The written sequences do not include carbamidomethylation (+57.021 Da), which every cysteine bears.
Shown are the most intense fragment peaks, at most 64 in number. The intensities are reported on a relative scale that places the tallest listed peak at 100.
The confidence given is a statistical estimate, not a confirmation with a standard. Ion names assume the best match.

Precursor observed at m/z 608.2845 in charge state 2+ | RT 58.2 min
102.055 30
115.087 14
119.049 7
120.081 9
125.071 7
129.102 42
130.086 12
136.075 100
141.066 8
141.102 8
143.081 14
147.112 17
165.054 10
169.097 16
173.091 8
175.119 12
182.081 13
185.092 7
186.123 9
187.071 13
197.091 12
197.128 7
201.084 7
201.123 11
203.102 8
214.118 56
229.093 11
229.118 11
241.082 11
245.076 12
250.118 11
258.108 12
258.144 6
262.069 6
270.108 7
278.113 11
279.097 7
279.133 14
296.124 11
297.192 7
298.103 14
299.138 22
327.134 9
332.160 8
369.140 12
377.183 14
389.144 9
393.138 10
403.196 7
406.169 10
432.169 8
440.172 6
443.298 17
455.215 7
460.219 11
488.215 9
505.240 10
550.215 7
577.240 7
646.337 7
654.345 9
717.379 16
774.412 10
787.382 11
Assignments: 182.081 -> y1 | 296.124 -> y2 | 214.118 -> b2 | 377.183 -> b3 | 505.240 -> b5 | 278.113 -> y2-H2O | 279.097 -> y2-NH3 | 393.138 -> y3-NH3 | 197.091 -> b2-NH3 | 488.215 -> b5-NH3 | 186.123 -> a2 | 258.144 -> internal GVT | 406.169 -> internal NYAG | 136.075 -> immonium Y
Best hit: VNYAGVTTNNY
Confidence in the match: almost certain
Mods: none
Monoisotopic mass: 1214.5568 Da
Precursor error: -1.9 ppm
Cleavages seen: 5 of 10
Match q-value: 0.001
Source protein: Photosystem I reaction center subunit IV (D9Q98_003953, A0A9D4TRA9)
Organism: Chlorella vulgaris
Termini: one end was not made by the enzyme
Order not shown by the fragments: V1-N2, A4-G5, V6-N9

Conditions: The specimen is from Chlorella vulgaris. Experimental condition: material: whole cells; treatment: spark discharge; extract: pellet; time: directly processed. Proteins were digested with trypsin. Recorded with HCD fragmentation (instrument: Q Exactive).